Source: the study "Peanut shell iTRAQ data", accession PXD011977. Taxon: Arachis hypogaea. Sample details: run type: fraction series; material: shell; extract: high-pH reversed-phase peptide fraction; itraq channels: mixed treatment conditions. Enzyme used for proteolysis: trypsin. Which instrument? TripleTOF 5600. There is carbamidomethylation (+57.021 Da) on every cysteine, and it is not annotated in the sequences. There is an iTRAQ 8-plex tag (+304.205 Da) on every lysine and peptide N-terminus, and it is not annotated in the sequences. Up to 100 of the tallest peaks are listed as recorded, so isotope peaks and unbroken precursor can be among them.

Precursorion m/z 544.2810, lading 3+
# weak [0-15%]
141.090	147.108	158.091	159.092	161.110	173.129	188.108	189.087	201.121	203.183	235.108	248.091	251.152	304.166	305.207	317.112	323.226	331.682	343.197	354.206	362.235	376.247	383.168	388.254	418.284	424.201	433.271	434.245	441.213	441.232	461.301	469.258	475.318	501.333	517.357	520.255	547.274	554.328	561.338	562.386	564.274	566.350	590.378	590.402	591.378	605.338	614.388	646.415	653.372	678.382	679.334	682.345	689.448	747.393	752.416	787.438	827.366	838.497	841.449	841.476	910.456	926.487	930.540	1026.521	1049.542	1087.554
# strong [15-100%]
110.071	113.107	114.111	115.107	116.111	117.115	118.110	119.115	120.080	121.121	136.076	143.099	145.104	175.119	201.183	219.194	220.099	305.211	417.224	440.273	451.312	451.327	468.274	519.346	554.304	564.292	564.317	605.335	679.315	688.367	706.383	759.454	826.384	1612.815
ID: YHTVFDFGQGR
Probability: 99%
Other contenders: none
Monoisotopic mass: 1629.8206 Da | Error: +0.3 ppm | Bond coverage: 8 of 10 | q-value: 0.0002 | Organism: Arachis hypogaea | Measured neutral mass: 1629.821 Da
Labelled peaks: 110.071: imm. H, 113.107: tag reporter, 114.111: tag reporter, 115.107: tag reporter, 116.111: tag reporter, 117.115: tag reporter, 118.110: tag reporter, 119.115: tag reporter, 121.121: tag reporter, 136.076: imm. Y, 158.091: y1-NH3, 175.119: y1, 305.211: cleaved tag, 417.224: y4, 468.274: b1, 564.292: y5, 605.335: b2, 678.382: a3, 679.315: y6, 688.367: b3-H2O, 706.383: b3, 787.438: b4-H2O, 826.384: y7, 1049.542: b6-H2O